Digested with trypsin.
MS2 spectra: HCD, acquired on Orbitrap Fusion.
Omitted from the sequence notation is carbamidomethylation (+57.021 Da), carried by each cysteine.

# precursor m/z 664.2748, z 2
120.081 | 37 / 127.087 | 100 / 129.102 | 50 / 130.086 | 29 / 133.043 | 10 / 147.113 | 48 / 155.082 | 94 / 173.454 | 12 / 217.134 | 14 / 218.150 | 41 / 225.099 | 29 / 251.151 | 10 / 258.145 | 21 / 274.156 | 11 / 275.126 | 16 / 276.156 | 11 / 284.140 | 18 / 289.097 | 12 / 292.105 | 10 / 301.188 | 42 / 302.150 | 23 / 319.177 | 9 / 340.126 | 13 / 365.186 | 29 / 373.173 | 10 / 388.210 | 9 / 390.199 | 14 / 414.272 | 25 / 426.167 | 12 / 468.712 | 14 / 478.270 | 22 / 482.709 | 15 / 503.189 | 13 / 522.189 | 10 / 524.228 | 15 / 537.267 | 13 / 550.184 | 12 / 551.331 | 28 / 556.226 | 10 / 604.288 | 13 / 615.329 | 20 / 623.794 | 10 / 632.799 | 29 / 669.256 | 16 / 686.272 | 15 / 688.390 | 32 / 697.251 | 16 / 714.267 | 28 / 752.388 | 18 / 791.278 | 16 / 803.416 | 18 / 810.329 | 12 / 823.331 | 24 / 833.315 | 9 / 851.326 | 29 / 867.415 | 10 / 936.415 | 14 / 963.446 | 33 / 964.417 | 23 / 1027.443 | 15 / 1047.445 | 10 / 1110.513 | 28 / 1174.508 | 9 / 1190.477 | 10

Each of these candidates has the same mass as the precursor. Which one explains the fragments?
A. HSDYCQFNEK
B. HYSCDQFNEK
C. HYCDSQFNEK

Option A, HSDYCQFNEK. Ion matches (b and y): 9 for A, 6 for B and 6 for C.

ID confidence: very high, 99%
Fragment assignments:
120.081 imm F
129.102 y1-H2O+
130.086 y1-NH3+
133.043 imm C(cam)
147.113 y1+
225.099 b2+
258.145 y2-H2O+
276.156 y2+
340.126 b3+
373.173 y3-NH3+
390.199 y3+
503.189 b4+
537.267 y4+
791.278 b6+
1190.477 y9+
Looks chimeric with: GPFCDHHLM(ox)AK [z=2] - b2+ 155.082, y2+ 218.150, b3+ 302.150, y3+ 365.186, y4+ 478.270, y5+ 615.329, b6+ 714.267, y6+ 752.388, b7+ 851.326, y7+ 867.415, b8+ 964.417, y8+ 1027.443, y9+ 1174.508